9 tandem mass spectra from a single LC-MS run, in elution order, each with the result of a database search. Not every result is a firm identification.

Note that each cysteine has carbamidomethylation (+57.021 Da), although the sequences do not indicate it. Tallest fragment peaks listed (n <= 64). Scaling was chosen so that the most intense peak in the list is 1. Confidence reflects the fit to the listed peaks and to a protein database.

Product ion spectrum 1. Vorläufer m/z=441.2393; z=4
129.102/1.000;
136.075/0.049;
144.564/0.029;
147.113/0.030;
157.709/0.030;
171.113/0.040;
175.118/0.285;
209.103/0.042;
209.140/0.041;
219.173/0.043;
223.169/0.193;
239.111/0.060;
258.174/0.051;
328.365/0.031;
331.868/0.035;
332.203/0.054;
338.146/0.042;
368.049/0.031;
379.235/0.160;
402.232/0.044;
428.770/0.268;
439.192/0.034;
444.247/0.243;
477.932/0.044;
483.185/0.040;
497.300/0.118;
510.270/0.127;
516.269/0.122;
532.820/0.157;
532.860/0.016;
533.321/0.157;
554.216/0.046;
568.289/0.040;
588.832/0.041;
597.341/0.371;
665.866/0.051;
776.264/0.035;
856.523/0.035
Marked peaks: 175.118 (y1); 209.103 (internal AH); 239.111 (internal TH); 258.174 (y4^2); 331.868 (y8^3); 338.146 (internal HEA); 379.235 (y6^2); 428.770 (y7^2); 439.192 (internal THEA); 444.247 (y11^3); 477.932 (y12^3); 497.300 (y8^2); 516.269 (y13^3); 532.820 (y9^2); 533.321 (y9^2+i); 588.832 (y10-NH3^2); 597.341 (y10^2); 665.866 (y11^2); 856.523 (y7)
Match: SKDTHEAHVIEAIRR (99%)
Chemical formula: C74H124N26O24
Matched intensity: 55%
Backbone bonds with an ion: 10 of 14
From protein: 60S ribosomal protein L10 (PTTT1_LOCUS41520, A0A8J9TUZ2)
Protein's organism: Phaeodactylum tricornutum

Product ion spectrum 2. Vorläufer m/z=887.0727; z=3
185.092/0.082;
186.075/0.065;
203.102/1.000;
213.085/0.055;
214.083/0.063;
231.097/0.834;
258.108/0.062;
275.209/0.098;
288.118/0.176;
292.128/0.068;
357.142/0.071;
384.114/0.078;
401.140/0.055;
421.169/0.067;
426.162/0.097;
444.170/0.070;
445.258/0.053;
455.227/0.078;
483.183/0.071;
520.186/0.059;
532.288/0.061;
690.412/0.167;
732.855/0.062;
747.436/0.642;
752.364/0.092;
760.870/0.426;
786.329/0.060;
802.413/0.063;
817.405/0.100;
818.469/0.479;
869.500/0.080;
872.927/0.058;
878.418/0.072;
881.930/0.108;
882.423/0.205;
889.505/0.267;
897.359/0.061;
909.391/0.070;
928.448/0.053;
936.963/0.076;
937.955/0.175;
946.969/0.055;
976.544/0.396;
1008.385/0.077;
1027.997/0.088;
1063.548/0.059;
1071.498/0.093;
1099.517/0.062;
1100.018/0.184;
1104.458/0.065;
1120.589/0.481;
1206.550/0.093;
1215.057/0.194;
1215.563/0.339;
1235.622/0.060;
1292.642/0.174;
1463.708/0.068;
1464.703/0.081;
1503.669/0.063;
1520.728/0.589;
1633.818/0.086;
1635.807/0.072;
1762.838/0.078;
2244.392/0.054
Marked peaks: 203.102 (a2); 213.085 (b2-H2O); 231.097 (b2); 258.108 (internal QE); 275.209 (y2); 288.118 (b3); 292.128 (internal YQ); 357.142 (b4-H2O); 421.169 (internal YQE); 444.170 (b5-H2O); 445.258 (y10^2); 532.288 (y12^2); 690.412 (y7); 747.436 (y8); 752.364 (y18-NH3^2); 760.870 (y18^2); 817.405 (y19^2); 818.469 (y9); 872.927 (y20-H2O^2); 881.930 (y20^2); 889.505 (y10); 897.359 (b9); 936.963 (y21-H2O^2); 976.544 (y11); 1008.385 (b10-H2O); 1099.517 (y24^2); 1120.589 (y13); 1206.550 (y27-NH3^2); 1215.057 (y27^2); 1215.563 (y27^2+i); 1235.622 (y14); 1292.642 (y15); 1463.708 (y17); 1464.703 (y17+i); 1520.728 (y18); 1633.818 (y19); 1762.838 (y20)
Match: TEGSSGSYQEIGGNGDGSSAAGGSGTIKK (99%)
Chemical formula: C106H171N33O47
Matched intensity: 78%
Backbone bonds with an ion: 17 of 28
From protein: Uncharacterized protein (PHATRDRAFT_54686, B7G2A6)
Protein's organism: Phaeodactylum tricornutum

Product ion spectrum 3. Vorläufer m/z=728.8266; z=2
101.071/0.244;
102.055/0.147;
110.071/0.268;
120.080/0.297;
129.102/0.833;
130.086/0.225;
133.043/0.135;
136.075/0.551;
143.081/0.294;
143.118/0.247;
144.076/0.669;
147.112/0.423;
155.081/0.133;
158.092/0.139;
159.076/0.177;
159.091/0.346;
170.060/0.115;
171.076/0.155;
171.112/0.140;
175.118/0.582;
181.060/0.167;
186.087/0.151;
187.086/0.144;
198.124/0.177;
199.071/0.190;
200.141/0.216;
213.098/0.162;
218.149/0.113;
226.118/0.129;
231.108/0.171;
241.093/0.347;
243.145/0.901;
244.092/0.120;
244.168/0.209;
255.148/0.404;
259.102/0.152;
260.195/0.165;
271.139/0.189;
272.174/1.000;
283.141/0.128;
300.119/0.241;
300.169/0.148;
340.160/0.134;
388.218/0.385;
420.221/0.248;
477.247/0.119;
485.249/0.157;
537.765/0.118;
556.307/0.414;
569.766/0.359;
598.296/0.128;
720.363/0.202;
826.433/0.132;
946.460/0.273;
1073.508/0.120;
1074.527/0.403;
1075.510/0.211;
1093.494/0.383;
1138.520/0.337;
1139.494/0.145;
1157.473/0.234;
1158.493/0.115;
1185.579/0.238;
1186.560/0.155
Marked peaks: 102.055 (imm. E); 129.102 (y1-H2O); 130.086 (y1-NH3); 133.043 (imm. C(cam)); 147.112 (y1); 159.091 (imm. W); 260.195 (y2); 272.174 (a2); 300.169 (b2); 420.221 (y3); 477.247 (y4); 1157.473 (y10)
Match: WIESETM[Oxidation]SGCLK (90%)
Chemical formula: C61H97N15O22S2
Matched intensity: 24%
Backbone bonds with an ion: 5 of 11
From protein: 1,3-beta-glucan synthase (BGS1, B7FQP6)
Protein's organism: Phaeodactylum tricornutum

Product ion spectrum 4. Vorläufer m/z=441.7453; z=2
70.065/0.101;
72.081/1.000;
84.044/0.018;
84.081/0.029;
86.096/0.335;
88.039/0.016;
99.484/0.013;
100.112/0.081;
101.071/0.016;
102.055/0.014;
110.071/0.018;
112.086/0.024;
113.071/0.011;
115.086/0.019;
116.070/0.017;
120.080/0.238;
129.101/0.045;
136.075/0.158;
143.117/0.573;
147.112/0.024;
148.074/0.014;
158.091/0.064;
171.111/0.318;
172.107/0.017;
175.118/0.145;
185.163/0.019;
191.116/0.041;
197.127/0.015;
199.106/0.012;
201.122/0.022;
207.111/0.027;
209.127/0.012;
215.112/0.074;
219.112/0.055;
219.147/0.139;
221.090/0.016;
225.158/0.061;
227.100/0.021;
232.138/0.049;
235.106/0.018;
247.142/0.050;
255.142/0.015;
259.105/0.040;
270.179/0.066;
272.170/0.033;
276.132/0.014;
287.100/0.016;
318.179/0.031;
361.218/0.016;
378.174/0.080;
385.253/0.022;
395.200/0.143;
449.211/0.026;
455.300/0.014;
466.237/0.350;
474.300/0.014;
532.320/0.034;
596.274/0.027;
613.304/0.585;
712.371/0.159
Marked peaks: 72.081 (imm. V); 86.096 (imm. L/I); 112.086 (imm. R-NH3); 120.080 (imm. F); 136.075 (imm. Y); 143.117 (a2); 158.091 (y1-NH3); 171.111 (b2); 175.118 (y1); 191.116 (internal FA-CO); 207.111 (internal AY-CO); 215.112 (y2-NH3); 219.112 (internal FA); 219.147 (internal VF-CO); 221.090 (internal YG); 232.138 (y2); 235.106 (internal AY); 247.142 (internal VF); 270.179 (b3); 318.179 (internal VFA); 378.174 (y3-NH3); 395.200 (y3); 449.211 (y4-NH3); 466.237 (y4); 596.274 (y5-NH3); 613.304 (y5); 712.371 (y6)
Match: GLVFAYGR (99%)
Chemical formula: C42H63N11O10
Matched intensity: 85%
Backbone bonds with an ion: 6 of 7
From protein: Uncharacterized protein (PTTT1_LOCUS16553, A0A8J9TJ69)
Protein's organism: Phaeodactylum tricornutum

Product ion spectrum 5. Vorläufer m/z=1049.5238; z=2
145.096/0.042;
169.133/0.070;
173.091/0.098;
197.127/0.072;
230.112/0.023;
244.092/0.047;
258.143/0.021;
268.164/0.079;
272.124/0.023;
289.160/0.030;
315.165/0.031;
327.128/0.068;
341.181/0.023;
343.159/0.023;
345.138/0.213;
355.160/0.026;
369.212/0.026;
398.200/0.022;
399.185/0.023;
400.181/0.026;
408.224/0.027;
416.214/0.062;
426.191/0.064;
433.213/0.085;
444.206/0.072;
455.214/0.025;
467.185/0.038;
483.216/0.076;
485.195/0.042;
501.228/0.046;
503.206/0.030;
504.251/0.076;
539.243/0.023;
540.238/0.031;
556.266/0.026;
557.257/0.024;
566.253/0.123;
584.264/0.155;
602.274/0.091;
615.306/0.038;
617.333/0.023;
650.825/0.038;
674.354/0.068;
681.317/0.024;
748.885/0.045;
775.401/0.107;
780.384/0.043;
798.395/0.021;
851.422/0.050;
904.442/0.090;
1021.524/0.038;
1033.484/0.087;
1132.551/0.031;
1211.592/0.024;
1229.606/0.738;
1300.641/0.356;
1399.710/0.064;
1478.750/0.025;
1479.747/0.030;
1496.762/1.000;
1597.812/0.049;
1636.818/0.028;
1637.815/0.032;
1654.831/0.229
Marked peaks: 145.096 (a2); 169.133 (internal PV-CO); 173.091 (b2); 197.127 (internal PV); 230.112 (b3); 244.092 (internal AGD); 258.143 (internal VGT); 268.164 (internal PVA); 272.124 (internal GDV); 289.160 (y3); 327.128 (b4-H2O); 343.159 (internal AGDV); 345.138 (b4); 369.212 (internal TPVA); 416.214 (a5); 426.191 (b5-H2O); 433.213 (y5); 444.206 (b5); 455.214 (internal PVEE); 483.216 (b6-H2O); 501.228 (b6); 504.251 (y6); 584.264 (b7-H2O); 602.274 (b7); 615.306 (y13^2); 617.333 (y7); 650.825 (y14^2); 674.354 (y8); 681.317 (b8-H2O); 748.885 (y16^2); 775.401 (y9); 780.384 (b9-H2O); 798.395 (b9); 851.422 (b10-H2O); 904.442 (y10); 1033.484 (y11); 1132.551 (y12); 1211.592 (y13-H2O); 1229.606 (y13); 1300.641 (y14); 1399.710 (y15); 1478.750 (y16-H2O); 1479.747 (y16-NH3); 1496.762 (y16); 1597.812 (y17); 1636.818 (y18-H2O); 1637.815 (y18-NH3); 1654.831 (y18)
Match: TAGDVGTPVAPVEETGLAGSGGR (99%)
Chemical formula: C87H144N26O34
Matched intensity: 90%
Backbone bonds with an ion: 18 of 22
From protein: Small ribosomal subunit protein eS1 (PHATRDRAFT_17545, B7FPM3)
Protein's organism: Phaeodactylum tricornutum

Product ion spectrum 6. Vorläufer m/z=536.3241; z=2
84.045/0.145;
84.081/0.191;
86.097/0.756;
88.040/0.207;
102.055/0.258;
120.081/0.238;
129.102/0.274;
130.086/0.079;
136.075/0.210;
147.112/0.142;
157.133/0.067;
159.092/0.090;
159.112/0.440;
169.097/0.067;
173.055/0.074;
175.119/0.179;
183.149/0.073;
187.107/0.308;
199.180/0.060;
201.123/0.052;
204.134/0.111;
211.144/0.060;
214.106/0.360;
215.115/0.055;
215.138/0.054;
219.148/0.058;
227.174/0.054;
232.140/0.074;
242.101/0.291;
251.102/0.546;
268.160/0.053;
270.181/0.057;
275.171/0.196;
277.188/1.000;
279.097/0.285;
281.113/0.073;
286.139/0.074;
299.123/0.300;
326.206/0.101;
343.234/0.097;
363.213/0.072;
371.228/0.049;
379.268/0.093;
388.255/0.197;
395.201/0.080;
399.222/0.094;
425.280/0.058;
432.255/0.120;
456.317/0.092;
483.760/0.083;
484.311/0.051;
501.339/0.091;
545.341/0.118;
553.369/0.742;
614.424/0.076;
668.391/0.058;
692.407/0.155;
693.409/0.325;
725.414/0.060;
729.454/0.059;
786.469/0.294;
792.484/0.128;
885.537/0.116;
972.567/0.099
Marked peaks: 84.081 (imm. K-NH3); 86.097 (imm. L/I); 88.040 (imm. D); 129.102 (y1-H2O); 130.086 (y1-NH3); 147.112 (y1); 159.112 (a2); 169.097 (b2-H2O); 187.107 (b2); 204.134 (y2); 275.171 (y3); 286.139 (internal GDL); 371.228 (y4-NH3); 388.255 (y4); 399.222 (internal GDLL); 484.311 (y5-NH3); 501.339 (y5); 614.424 (y6); 729.454 (y7); 786.469 (y8); 885.537 (y9); 972.567 (y10)
Match: VSVGDLLLAGK (99%)
Chemical formula: C48H86N12O15
Matched intensity: 36%
Backbone bonds with an ion: 10 of 10
From protein: Uncharacterized protein (PHATRDRAFT_50498, B7GEA4)
Protein's organism: Phaeodactylum tricornutum

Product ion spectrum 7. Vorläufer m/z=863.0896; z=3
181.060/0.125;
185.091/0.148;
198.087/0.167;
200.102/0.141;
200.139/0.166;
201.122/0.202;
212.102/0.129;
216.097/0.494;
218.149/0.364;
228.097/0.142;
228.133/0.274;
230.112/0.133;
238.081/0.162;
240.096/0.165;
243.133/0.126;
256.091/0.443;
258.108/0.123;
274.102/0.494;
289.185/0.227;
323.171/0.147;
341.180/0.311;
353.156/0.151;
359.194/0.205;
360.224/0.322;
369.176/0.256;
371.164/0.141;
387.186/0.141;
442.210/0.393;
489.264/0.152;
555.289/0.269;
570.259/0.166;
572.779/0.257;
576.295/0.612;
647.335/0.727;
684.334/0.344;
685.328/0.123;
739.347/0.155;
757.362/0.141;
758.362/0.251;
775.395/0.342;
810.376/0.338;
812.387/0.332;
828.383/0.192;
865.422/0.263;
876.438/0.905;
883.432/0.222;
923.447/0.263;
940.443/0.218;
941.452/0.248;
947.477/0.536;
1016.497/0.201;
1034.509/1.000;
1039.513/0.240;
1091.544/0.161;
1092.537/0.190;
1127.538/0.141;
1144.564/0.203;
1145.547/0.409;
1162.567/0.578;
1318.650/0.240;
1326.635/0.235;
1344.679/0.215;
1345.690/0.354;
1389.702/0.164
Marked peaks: 185.091 (internal PS); 198.087 (internal QS-H2O); 200.102 (internal QA); 200.139 (y2-H2O); 201.122 (y2-NH3); 212.102 (internal TQ-H2O); 216.097 (internal QS); 218.149 (y2); 228.133 (internal VQ); 230.112 (internal TQ); 240.096 (internal EQ-H2O); 243.133 (internal LE); 256.091 (b3-H2O); 258.108 (internal EQ); 274.102 (b3); 289.185 (y3); 359.194 (a4); 360.224 (y4); 369.176 (b4-H2O); 387.186 (b4); 442.210 (internal PSWA); 489.264 (y5); 555.289 (internal PSWAL); 572.779 (y12-H2O^2); 576.295 (y6); 647.335 (y7); 684.334 (internal PSWALE); 739.347 (b7-H2O); 758.362 (y8-NH3); 775.395 (y8); 810.376 (b8-H2O); 828.383 (b8); 876.438 (y9); 923.447 (b9-H2O); 947.477 (y10); 1016.497 (y11-H2O); 1034.509 (y11); 1092.537 (y22-NH3^2); 1144.564 (y12-H2O); 1145.547 (y12-NH3); 1162.567 (y12); 1318.650 (y14); 1326.635 (b13); 1389.702 (y15)
Match: EGSLPSWALEQAGVQSATQASEAAAK (99%)
Chemical formula: C110H175N31O41
Matched intensity: 77%
Backbone bonds with an ion: 17 of 25
From protein: biotin carboxylase (PTTT1_LOCUS32699, A0A8J9T785)
Protein's organism: Phaeodactylum tricornutum

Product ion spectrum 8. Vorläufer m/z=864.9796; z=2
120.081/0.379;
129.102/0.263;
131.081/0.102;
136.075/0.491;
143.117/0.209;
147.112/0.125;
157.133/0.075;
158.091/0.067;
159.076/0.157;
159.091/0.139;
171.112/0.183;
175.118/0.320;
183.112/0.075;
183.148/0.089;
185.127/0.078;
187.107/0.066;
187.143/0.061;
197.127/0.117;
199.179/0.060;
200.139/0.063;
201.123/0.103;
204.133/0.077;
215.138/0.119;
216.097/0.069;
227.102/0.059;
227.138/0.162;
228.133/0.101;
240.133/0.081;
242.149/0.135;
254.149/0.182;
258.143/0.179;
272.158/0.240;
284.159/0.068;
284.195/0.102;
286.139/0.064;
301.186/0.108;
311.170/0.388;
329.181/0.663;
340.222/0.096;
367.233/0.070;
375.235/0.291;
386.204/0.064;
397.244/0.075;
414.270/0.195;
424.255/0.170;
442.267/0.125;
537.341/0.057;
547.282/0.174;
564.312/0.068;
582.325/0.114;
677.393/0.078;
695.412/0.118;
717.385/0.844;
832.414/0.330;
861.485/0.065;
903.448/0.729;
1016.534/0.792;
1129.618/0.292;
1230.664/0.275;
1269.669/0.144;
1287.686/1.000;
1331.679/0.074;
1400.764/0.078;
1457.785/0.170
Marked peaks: 131.081 (a2); 143.117 (internal IG-CO); 157.133 (internal AI-CO); 158.091 (y1-NH3); 159.076 (b2); 171.112 (internal IG); 175.118 (y1); 183.112 (internal TV-H2O); 185.127 (internal AI); 187.143 (internal TL-CO); 197.127 (internal TL-H2O); 201.123 (internal TV); 215.138 (internal TL); 228.133 (internal GIG); 242.149 (internal AIG); 254.149 (b3-H2O); 272.158 (b3); 284.195 (internal IGI); 286.139 (internal DGL); 301.186 (a4); 311.170 (b4-H2O); 329.181 (b4); 375.235 (y3); 414.270 (a5); 424.255 (b5-H2O); 442.267 (b5); 547.282 (y5); 582.325 (b7-H2O); 695.412 (b8-H2O); 717.385 (y7); 832.414 (y8); 903.448 (y9); 1016.534 (y10); 1129.618 (y11); 1230.664 (y12); 1269.669 (y13-H2O); 1287.686 (y13); 1400.764 (y14); 1457.785 (y15)
Match: SAIGIGTLLADGLGDTVR (99%)
Chemical formula: C74H129N21O26
Matched intensity: 76%
Backbone bonds with an ion: 13 of 17

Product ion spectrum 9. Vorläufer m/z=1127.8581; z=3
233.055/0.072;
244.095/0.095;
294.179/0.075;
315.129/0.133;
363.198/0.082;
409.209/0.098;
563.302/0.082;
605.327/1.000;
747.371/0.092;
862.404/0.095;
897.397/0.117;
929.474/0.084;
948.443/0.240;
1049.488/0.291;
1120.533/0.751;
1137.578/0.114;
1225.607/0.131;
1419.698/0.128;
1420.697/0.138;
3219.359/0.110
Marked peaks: 315.129 (b3); 363.198 (y3); 747.371 (y7); 948.443 (y9); 1049.488 (y10); 1120.533 (y11); 1419.698 (y13); 1420.697 (y13+i)
Match: ANELSELEQQVEDYNAEWIATSNGQAQSTR (60%) or anything else (40%)

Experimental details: Biological source: Phaeodactylum tricornutum. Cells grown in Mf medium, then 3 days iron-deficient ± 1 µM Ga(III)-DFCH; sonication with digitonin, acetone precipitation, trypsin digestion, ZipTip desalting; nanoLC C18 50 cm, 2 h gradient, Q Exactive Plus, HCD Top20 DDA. Sample conditions: material: cells. Cleavage enzyme: trypsin. The instrument in this experiment was Q Exactive Plus.